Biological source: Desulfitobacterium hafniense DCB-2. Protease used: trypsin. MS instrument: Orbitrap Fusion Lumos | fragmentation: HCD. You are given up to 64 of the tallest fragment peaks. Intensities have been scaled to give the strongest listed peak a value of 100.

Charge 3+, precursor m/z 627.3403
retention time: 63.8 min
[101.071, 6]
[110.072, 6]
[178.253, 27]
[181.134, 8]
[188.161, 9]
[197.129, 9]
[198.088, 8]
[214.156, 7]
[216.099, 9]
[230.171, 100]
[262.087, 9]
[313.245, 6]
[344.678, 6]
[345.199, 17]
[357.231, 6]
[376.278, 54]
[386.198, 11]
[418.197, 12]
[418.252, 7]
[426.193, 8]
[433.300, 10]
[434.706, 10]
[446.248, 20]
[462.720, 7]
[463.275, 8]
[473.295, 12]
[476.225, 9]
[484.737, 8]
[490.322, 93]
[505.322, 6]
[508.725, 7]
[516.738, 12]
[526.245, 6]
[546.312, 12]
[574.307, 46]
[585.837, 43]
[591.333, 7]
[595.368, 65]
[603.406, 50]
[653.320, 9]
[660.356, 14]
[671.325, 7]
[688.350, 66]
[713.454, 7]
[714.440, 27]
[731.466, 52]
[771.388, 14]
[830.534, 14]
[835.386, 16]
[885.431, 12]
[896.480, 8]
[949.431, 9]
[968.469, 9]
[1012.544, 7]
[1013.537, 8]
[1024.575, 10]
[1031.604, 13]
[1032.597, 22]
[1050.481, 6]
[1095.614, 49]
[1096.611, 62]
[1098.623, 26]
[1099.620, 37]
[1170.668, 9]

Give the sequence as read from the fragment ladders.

The precursor at m/z 627.3403, charge 3+, has a neutral mass of 1878.999 Da.

We read the y series from the C-terminus, starting from water plus a proton (19.018):
y1 376.278: +357.260 = K(+229.16)
y2 490.322: +114.044 = N
y3 603.406: +113.084 = L/I
y4 731.466: +128.060 = Q
y5 830.534: +99.068 = V
Mass difference, last y ion to MH+: 1049.47 = a gap, left open

From the N-terminus, the b series, with one proton (1.007) as its origin:
b1 345.199: +344.192 = D with the terminal +229.16
b2 446.248: +101.049 = T
b3 574.307: +128.059 = Q
b4 688.350: +114.043 = N
b5 835.386: +147.036 = M(+15.99)
b6 949.431: +114.045 = N
b7 1050.481: +101.050 = T

The peptide in the match is [+229.1629]-DTQNM[+15.9949]NTVQINK[+229.1629], at 1878.988 Da by calculation. The masses do not tell L from I, so that choice is not read from the ladders.

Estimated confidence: 0.99
Peak assignments: imm(Q) 101.071, intact tag 230.171, b1 345.199, y1 376.278, a2 418.252, b2 446.248, y2-NH3 473.295, y2 490.322, a3 546.312, b3 574.307, y3 603.406, a4 660.356, b4-NH3 671.325, b4 688.350, y4-H2O 713.454, y4-NH3 714.440, y4 731.466, b5-CH4SO 771.388, y5 830.534, b5 835.386, b6-CH4SO 885.431, b6 949.431, b7 1050.481